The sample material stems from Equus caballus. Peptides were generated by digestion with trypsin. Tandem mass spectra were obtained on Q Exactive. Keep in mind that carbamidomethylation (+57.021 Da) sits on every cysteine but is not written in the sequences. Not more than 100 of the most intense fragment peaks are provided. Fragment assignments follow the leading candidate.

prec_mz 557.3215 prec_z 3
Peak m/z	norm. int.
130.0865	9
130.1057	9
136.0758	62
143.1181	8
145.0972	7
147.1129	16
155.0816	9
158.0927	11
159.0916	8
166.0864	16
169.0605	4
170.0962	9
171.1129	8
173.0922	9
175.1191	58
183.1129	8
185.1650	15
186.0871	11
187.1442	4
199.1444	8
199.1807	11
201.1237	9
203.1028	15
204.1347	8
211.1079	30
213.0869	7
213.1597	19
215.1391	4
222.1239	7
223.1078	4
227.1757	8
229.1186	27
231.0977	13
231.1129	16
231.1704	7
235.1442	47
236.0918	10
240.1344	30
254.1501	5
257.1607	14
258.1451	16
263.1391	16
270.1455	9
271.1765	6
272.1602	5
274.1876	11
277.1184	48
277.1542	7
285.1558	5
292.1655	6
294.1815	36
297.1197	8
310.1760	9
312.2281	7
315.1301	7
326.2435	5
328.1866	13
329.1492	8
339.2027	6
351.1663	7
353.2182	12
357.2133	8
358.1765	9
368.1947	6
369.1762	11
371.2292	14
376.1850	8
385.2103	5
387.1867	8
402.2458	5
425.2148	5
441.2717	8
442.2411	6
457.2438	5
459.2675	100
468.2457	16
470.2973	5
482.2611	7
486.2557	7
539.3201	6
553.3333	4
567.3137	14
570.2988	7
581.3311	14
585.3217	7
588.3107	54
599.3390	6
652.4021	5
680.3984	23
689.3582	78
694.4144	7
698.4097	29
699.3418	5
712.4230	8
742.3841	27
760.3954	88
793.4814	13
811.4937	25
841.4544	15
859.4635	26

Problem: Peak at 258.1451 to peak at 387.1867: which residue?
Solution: The gap is 129.0416, which matches glutamate (E), residue mass 129.0426.

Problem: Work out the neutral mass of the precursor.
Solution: By the relation M = (m/z − 1.00728) × 3, M is 1668.943 Da.

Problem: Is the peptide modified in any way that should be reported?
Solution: No, there is none to report.

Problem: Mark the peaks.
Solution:
175.1191 y1 +R
274.1876 y2 +V
402.2458 y3 +Q
459.2675 y4 +G
588.3107 y5 +E
689.3582 y6 +T
760.3954 y7 +A
859.4635 y8 +V
258.1451 b2 +EK
387.1867 b3 +E
486.2557 b4 +V
585.3217 b5 +V
698.4097 b6 +L
811.4937 b7 +L
158.0927 y1-NH3
257.1607 y2-NH3
442.2411 y4-NH3
570.2988 y5-H2O
742.3841 y7-H2O
841.4544 y8-H2O
240.1344 b2-H2O
369.1762 b3-H2O
468.2457 b4-H2O
567.3137 b5-H2O
680.3984 b6-H2O
793.4814 b7-H2O
143.1181 int. VA-CO
145.0972 int. AT-CO
155.0816 int. AT-H2O
171.1129 int. VA
173.0922 int. AT
185.1650 int. VL-CO
186.0871 int. GQ
199.1444 int. VV
199.1807 int. LL-CO
201.1237 int. EV-CO
203.1028 int. TE-CO
211.1079 int. EV-H2O
213.0869 int. TE-H2O
213.1597 int. VL
227.1757 int. LL
229.1186 int. EV
231.0977 int. TE
254.1501 int. VAT-H2O
272.1602 int. VAT
285.1558 int. GQV
297.1197 int. EGQ-H2O
310.1760 int. EVV-H2O
312.2281 int. VVL
315.1301 int. EGQ
326.2435 int. VLL
328.1866 int. EVV
339.2027 int. KEV-H2O
357.2133 int. KEV
441.2717 int. EVVL

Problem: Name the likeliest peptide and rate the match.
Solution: EKEVVLLVATEGQVR
Reliability: 99%

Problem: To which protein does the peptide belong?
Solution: Aggrecan core protein (ACAN, F7C3C6), residues 81 to 95.

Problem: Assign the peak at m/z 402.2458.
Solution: The ion y3 accounts for m/z 402.2458: the last 3 residues (QVR), charge 1+.

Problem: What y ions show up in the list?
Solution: y1, y2, y3, y4, y5, y6, y7 and y8.